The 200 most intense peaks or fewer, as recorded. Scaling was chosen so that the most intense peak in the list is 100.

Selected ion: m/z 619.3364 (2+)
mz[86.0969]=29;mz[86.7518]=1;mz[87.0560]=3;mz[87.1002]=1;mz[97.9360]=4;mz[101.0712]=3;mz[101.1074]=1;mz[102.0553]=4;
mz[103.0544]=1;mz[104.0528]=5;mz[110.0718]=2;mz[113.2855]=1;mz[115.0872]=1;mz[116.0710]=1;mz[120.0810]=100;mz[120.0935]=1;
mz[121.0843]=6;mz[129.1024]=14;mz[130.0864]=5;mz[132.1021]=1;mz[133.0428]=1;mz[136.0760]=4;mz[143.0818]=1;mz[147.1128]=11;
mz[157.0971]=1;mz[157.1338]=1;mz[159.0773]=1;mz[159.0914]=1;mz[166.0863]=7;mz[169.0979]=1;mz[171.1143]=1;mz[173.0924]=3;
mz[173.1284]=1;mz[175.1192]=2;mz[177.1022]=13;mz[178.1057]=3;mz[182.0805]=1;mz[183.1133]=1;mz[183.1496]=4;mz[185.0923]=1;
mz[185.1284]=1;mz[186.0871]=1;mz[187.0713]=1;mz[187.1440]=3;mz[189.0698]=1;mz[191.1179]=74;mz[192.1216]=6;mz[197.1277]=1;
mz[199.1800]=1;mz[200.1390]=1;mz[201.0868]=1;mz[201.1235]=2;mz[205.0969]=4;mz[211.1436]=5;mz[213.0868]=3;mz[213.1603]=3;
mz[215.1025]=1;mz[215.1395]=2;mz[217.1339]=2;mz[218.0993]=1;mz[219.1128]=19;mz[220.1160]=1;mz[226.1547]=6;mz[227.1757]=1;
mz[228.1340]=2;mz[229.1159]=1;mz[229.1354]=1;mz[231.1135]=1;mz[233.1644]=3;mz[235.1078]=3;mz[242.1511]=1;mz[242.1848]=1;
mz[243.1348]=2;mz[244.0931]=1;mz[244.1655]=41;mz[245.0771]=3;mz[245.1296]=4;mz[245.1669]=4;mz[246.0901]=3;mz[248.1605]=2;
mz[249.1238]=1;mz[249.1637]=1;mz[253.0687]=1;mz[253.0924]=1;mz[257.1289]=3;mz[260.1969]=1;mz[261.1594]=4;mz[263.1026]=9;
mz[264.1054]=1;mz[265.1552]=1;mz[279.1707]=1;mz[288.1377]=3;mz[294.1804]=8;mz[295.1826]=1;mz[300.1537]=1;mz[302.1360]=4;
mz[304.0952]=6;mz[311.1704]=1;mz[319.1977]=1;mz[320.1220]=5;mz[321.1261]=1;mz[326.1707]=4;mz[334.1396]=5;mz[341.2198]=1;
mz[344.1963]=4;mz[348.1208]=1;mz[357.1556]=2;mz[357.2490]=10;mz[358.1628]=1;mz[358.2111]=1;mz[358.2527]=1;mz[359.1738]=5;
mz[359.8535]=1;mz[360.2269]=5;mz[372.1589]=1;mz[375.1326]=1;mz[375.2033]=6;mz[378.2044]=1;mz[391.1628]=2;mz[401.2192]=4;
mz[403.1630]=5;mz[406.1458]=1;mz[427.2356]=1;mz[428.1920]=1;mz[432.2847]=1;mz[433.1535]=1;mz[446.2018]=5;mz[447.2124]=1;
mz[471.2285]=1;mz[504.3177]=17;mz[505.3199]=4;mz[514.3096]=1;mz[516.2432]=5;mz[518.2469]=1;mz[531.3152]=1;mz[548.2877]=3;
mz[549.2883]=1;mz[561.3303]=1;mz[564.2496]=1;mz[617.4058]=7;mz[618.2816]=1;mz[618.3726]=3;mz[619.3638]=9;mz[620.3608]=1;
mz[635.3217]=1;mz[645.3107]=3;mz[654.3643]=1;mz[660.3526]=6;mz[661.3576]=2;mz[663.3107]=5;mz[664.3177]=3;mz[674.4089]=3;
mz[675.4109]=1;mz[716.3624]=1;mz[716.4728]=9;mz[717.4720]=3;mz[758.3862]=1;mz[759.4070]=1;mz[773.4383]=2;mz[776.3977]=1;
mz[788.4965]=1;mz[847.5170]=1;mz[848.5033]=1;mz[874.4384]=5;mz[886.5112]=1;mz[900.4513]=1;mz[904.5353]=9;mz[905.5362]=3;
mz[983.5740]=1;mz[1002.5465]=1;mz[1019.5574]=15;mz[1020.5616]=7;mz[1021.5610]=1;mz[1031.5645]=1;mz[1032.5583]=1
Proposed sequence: AFDGMVLFLPK, 99%
Molecular formula: C60H92N12O14S | Intensity explained: 66% | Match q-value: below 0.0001 | Neutral mass: 1236.658 Da
Assignments: 86.0969 is imm(L/I) | 87.1002 is imm(L/I)+i | 101.1074 is imm(K) | 104.0528 is imm(M) | 120.0810 is imm(F) | 121.0843 is imm(F)+i | 129.1024 is y1-H2O | 130.0864 is y1-NH3 | 147.1128 is y1 | 183.1496 is internal LP-CO | 189.0698 is internal GM | 191.1179 is a2 | 192.1216 is a2+i | 211.1436 is internal LP | 213.1603 is internal VL | 219.1128 is b2 | 220.1160 is b2+i | 226.1547 is y2-H2O | 233.1644 is internal LF-CO | 235.1078 is internal FD-CO | 244.1655 is y2 | 245.1669 is y2+i | 261.1594 is internal LF | 263.1026 is internal FD | 264.1054 is internal FD+i | 288.1377 is internal GMV | 304.0952 is internal DGM | 320.1220 is internal FDG | 321.1261 is internal FDG+i | 334.1396 is b3 | 357.2490 is y3 | 358.2111 is internal FLP | 358.2527 is y3+i | 360.2269 is internal VLF | 391.1628 is b4 | 401.2192 is internal GMVL | 403.1630 is internal DGMV | 504.3177 is y4 | 505.3199 is y4+i | 617.4058 is y5 | 716.4728 is y6 | 717.4720 is y6+i | 847.5170 is y7 | 904.5353 is y8 | 905.5362 is y8+i | 1019.5574 is y9 | 1020.5616 is y9+i | 1021.5610 is y9+2i

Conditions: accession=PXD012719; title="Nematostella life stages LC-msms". The biological source of the sample is Nematostella vectensis. Protein cleavage by trypsin. Data were collected with HCD fragmentation on Q Exactive.